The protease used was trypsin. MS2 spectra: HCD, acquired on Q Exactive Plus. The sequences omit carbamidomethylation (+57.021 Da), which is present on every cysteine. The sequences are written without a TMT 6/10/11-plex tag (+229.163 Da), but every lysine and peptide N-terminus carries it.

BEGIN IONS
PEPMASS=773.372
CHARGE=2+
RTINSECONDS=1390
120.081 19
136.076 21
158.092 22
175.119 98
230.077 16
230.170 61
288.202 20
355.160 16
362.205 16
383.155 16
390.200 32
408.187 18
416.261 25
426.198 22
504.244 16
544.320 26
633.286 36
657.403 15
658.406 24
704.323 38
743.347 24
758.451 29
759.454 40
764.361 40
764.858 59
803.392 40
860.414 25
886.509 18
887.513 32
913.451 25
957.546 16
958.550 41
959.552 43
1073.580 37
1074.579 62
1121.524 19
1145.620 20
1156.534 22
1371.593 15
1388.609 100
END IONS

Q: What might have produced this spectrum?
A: CNEAVGFNYSR
Confidence: 99%
Alternative assignments: none in contention

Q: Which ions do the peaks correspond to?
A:
- 175.119: y1
- 743.347: y6
- 913.451: y8
- 1156.534: y10
- 390.200: b1
- 504.244: b2
- 633.286: b3
- 704.323: b4
- 803.392: b5
- 860.414: b6
- 1121.524: b8
- 158.092: y1-NH3
- 408.187: y3-NH3
- 362.205: a1
- 764.361: parent-H2O 2+
- 764.858: parent-NH3 2+
- 120.081: immonium F
- 136.076: immonium Y
- 230.170: whole tag

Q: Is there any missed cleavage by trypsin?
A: It has none.

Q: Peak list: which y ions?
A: y1, y6, y8 and y10.

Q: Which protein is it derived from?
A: Phage portal protein (E8L03_00360, A0ABX6NCI9), residues 54 to 64; it is shared, with other genes numbering 1.

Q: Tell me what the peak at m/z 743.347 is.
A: The identity of the m/z 743.347 peak is y6: the last 6 residues (GFNYSR), charge 1+.